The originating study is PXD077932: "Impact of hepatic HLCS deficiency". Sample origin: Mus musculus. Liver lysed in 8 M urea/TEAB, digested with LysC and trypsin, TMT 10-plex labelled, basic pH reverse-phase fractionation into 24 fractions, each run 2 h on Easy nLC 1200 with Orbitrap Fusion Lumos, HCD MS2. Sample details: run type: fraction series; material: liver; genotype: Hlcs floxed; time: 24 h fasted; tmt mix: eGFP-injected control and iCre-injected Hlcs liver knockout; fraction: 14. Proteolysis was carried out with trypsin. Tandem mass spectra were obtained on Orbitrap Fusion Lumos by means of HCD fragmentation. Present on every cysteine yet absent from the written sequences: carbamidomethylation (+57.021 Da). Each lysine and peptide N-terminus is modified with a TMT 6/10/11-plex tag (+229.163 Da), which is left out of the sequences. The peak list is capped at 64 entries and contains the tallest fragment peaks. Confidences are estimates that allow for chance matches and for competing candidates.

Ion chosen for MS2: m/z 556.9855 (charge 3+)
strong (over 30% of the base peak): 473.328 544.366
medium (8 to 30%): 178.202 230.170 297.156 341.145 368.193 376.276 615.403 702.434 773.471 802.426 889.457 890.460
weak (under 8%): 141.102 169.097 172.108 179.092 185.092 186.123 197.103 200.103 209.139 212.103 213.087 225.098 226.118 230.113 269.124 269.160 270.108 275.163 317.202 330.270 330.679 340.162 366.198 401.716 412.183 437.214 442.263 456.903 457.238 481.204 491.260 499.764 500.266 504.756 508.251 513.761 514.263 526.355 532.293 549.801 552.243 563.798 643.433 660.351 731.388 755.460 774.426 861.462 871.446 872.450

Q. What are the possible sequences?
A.
1. SSQQAASHVAPK (99%)

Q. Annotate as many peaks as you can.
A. y1 (376.276) | y2 (473.328) | y3 (544.366) | y4 (643.433) | b1 (317.202) | b3 (532.293) | b4 (660.351) | b5 (731.388) | b6 (802.426) | b7 (889.457) | b8^2+ (513.761) | y3-18 (526.355) | b7-18 (871.446) | b8-18^2+ (504.756) | a6 (774.426) | a7 (861.462) | internal-AP-28 (141.102) | internal-AP (169.097) | internal-QA-28 (172.108) | internal-SH-28 (197.103) | internal-QA (200.103) | internal-AAS-18 (212.103) | internal-SH (225.098) | internal-AAS (230.113) | cleaved tag (230.170)

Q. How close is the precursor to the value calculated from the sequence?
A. Error -0.8 ppm vs. calculated m/z 556.9860.

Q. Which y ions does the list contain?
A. y1, y2, y3 and y4.

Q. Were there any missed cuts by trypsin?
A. Zero.